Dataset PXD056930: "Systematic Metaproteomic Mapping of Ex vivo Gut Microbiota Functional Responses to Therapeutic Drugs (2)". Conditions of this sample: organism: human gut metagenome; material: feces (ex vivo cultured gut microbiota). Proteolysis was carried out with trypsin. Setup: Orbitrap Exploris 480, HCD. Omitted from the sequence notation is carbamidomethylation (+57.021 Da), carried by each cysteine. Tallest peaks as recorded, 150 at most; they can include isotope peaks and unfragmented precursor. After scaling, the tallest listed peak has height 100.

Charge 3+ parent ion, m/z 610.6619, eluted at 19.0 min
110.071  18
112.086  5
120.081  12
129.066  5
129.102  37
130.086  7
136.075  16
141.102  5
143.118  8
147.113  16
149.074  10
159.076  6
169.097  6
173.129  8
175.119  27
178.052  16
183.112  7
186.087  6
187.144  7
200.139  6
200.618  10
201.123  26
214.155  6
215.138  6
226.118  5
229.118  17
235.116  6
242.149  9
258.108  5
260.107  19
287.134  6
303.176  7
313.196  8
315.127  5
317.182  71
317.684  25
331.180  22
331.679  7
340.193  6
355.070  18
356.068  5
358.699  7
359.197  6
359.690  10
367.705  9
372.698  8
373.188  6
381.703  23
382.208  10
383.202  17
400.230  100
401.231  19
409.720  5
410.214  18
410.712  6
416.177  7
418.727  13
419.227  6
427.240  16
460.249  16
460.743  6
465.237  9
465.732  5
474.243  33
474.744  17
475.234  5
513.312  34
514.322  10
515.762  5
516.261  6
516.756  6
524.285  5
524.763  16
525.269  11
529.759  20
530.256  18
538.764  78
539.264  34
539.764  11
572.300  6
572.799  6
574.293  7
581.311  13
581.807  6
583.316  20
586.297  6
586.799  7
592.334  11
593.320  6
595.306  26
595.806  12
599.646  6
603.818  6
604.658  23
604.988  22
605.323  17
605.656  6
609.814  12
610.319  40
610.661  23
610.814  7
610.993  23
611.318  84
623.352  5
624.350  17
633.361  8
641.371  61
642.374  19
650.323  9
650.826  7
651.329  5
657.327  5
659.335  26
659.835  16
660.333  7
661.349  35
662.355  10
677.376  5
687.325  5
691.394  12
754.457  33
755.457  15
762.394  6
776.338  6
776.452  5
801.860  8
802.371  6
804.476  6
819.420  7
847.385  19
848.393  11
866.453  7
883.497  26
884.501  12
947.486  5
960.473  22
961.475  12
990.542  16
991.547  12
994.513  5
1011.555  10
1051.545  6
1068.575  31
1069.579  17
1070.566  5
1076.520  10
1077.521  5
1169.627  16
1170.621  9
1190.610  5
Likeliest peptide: VGRNPHTGQEIQIPAGR (prob. 0.99)
Modified residues: none
Molecular formula: C77H128N28O24
Calculated monoisotopic mass: 1828.9656 Da
Matched intensity: 60%
Cleavages seen: 12 of 16
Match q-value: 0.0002
Precursor neutral mass: 1828.964 Da
Residues the ladder does not order: V1-R3, P5-H6, A15-G16
Marked peaks: immonium H at 110.07; immonium R-17 at 112.09; AG internal at 129.07; a2 at 129.10; PA-28 internal at 141.10; TG internal at 159.08; PA internal at 169.10; y1 at 175.12; GQ internal at 186.09; y4^2 at 200.62; IQ-28 internal at 214.16; PAG internal at 226.12; PH internal at 235.12; IQ internal at 242.15; QE internal at 258.11; TGQ internal at 287.13; y3 at 303.18; b3 at 313.20; GQE internal at 315.13; b6^2 at 331.18; b6^2+i at 331.68; b7-18^2 at 372.70; b7-17^2 at 373.19; b7^2 at 381.70; y4-17 at 383.20; y4 at 400.23; y4+i at 401.23; b8^2 at 410.21; b8^2+i at 410.71; TGQE internal at 416.18; b4 at 427.24; b9-18^2 at 465.24; b9-17^2 at 465.73; b9^2 at 474.24; b9^2+i at 474.74; y5 at 513.31; b10-18^2 at 529.76; b10-18^2+i at 530.26; b10^2 at 538.76; b10^2+i at 539.26; b10^2+2i at 539.76; b11-18^2 at 586.30; b11-18^2+i at 586.80; b11^2 at 595.31; b11^2+i at 595.81; parent-18^3 at 604.66; parent-18^3+i at 604.99; parent-18^3+2i at 605.32; parent-18^3+3i at 605.66; parent^3 at 610.66; parent^3+i at 610.99; y6-17 at 624.35; a6 at 633.36; y6 at 641.37; y6+i at 642.37; b12-18^2 at 650.32; b12-18^2+i at 650.83; b12-18^2+2i at 651.33; b12^2 at 659.34; b12^2+i at 659.84; b12^2+2i at 660.33; b6 at 661.35; b6+i at 662.36; y7 at 754.46; y7+i at 755.46; b7 at 762.39; b8 at 819.42; y8 at 883.50; y8+i at 884.50; b9 at 947.49; y9 at 1011.56; y10-17 at 1051.55; y10 at 1068.58; y10+i at 1069.58; b10 at 1076.52; b10+i at 1077.52; y11 at 1169.63; y11+i at 1170.62